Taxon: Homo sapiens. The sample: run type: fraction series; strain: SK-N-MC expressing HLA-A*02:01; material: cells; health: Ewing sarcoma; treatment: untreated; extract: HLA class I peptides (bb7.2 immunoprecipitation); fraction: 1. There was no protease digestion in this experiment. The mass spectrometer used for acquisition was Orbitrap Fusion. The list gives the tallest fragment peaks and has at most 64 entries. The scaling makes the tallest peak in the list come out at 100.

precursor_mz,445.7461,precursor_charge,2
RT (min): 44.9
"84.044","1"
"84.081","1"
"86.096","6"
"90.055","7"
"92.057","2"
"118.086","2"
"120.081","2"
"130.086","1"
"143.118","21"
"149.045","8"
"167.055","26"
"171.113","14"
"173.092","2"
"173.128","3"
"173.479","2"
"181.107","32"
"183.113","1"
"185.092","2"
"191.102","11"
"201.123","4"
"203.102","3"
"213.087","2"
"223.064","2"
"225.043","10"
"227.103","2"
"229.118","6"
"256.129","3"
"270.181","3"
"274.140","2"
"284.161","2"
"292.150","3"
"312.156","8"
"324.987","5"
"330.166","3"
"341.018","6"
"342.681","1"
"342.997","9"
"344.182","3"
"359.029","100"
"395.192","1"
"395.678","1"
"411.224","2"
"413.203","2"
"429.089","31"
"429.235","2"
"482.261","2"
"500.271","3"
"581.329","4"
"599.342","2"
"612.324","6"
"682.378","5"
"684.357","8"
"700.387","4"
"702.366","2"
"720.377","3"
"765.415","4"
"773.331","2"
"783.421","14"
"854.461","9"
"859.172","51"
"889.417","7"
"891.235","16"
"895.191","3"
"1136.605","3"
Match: AVVETVTTA
Confidence in the match: almost certain, 99%
Monoisotopic mass: 889.4757 Da; Precursor mass error: +2.2 ppm; Matched intensity: 23%; Cleavages seen: 6 of 8; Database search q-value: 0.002; Neutral mass: 889.478 Da
What each peak is: 143.118: a(2), 171.113: b(2), 783.421: b(8)-H2O, 191.102: y(2), 312.156: int(VET-H2O), 90.055: y(1), 682.378: b(7)-H2O, 581.329: b(6)-H2O, 700.387: b(7), 330.166: int(VET), 270.181: b(3), 500.271: b(5), 292.150: y(3), 720.377: y(7), 173.092: y(2)-H2O, 482.261: b(5)-H2O, 702.366: y(7)-H2O, 429.235: int(VVET), 274.140: y(3)-H2O, 599.342: b(6), 84.044: E-H2O immonium